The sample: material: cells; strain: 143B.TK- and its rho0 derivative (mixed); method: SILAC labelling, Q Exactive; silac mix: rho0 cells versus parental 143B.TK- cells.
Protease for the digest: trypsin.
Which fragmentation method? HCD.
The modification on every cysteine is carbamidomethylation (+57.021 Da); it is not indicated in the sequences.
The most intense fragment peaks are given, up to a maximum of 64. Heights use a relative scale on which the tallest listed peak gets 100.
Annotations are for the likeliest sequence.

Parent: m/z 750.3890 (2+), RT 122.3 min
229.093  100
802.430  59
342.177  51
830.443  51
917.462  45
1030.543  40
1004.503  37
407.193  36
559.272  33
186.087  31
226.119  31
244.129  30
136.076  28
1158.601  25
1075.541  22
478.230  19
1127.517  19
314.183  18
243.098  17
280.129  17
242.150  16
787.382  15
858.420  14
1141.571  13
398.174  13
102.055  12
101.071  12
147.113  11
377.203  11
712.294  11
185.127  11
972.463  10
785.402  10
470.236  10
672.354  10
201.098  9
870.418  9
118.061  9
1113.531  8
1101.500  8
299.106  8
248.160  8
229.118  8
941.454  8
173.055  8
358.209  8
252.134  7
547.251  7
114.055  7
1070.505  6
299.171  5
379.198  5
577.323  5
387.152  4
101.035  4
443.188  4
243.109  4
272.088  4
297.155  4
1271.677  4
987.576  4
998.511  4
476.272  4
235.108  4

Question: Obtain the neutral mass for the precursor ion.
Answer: In daltons, 1498.763, from (m/z − 1.00728) × 2.

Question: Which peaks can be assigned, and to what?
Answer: 101.035 = b1, 101.071 = Imm-Q, 102.055 = Imm-E, 147.113 = y1, 201.098 = a2, 226.119 = int PQ, 229.093 = b2, 229.118 = int LD, 242.150 = int QI, 248.160 = y2, 314.183 = a3, 342.177 = b3, 377.203 = y3, 470.236 = b4, 476.272 = y4, 577.323 = y5, 785.402 = y7-NH3, 802.430 = y7, 917.462 = y8, 1030.543 = y9, 1141.571 = y10-NH3, 1158.601 = y10, 1271.677 = y11

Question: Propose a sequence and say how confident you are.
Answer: [+43.0058]-GQIQLDPQTVETK
ID confidence: confident, 99%

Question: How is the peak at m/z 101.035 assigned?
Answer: Peak m/z 101.035 -> b1: the first residue (G), charge 1+.

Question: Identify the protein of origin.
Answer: Active breakpoint cluster region-related protein (ABR, Q12979), residues 594 to 606.

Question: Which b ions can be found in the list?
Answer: b1, b2, b3 and b4.